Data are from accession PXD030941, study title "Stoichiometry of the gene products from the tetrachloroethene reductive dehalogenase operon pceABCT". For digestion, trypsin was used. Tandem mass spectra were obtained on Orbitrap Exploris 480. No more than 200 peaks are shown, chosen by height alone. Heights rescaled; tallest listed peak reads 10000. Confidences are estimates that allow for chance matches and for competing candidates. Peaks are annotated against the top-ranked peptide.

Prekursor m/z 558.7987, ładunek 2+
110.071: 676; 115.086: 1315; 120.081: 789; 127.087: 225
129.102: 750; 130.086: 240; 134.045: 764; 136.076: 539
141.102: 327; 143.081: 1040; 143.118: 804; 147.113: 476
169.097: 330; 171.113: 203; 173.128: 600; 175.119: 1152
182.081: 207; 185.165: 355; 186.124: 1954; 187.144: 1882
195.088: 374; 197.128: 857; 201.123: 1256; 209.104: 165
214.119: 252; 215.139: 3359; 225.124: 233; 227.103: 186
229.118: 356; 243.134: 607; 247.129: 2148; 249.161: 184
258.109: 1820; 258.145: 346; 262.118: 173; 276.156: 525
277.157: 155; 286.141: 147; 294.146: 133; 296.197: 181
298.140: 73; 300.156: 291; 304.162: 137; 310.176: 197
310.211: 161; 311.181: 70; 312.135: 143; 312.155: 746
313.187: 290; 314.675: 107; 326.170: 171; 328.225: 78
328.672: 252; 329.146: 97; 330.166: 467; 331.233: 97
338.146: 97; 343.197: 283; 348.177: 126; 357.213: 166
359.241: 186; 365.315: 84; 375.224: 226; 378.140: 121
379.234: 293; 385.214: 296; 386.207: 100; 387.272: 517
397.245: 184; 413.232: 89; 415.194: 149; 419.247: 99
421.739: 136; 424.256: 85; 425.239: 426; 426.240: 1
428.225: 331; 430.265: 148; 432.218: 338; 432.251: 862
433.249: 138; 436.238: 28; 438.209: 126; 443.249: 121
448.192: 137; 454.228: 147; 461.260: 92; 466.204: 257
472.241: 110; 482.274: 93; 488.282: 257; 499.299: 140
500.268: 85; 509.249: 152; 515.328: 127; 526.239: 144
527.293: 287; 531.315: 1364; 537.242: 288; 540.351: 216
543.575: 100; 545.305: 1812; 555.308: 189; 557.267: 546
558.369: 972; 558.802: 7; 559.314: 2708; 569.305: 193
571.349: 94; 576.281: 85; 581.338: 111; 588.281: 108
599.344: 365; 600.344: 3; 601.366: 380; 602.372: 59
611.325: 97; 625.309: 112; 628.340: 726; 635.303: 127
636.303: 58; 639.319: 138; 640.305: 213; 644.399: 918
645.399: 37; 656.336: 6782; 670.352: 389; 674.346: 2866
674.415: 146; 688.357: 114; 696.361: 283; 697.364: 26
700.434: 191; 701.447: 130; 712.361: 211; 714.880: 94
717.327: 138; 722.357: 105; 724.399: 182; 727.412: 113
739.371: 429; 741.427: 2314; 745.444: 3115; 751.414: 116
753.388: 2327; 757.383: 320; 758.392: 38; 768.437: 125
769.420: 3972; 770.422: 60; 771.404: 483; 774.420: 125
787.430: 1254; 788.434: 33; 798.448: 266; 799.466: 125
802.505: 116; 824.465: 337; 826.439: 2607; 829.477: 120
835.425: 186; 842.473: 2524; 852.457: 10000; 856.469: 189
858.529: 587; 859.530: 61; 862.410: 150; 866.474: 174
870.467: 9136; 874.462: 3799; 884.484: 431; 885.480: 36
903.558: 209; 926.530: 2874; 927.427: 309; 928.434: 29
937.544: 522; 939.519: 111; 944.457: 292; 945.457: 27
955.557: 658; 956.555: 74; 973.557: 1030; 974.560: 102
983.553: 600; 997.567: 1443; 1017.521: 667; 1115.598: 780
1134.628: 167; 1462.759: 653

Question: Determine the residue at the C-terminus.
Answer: That is arginine (R).

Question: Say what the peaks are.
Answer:
175.12,y1 +R
304.16,y2 +E
432.22,y3 +Q
545.31,y4 +L
674.35,y5 +E
787.43,y6 +L
874.46,y7 +S
243.13,b2 +EL
330.17,b3 +S
443.25,b4 +L
415.19,y3-NH3
527.29,y4-H2O
656.34,y5-H2O
328.67,y5-H2O++
769.42,y6-H2O
385.21,y6-H2O++
225.12,b2-H2O
312.16,b3-H2O
425.24,b4-H2O
215.14,a2
558.80,prec++
426.24,b4-H2O iso1
770.42,y6-H2O iso1
788.43,y6 iso1

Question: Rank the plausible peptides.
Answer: ELSLELQER
Probability correct: 99%
Likely co-fragmented peptide: AADITLVGVEK (2+), giving b2 143.08, y1 147.11, b3 258.11, y2 276.16, y3 375.22, b5 472.24, y5 531.32, y6 644.40, y7 745.44, y8 858.53, y9 973.56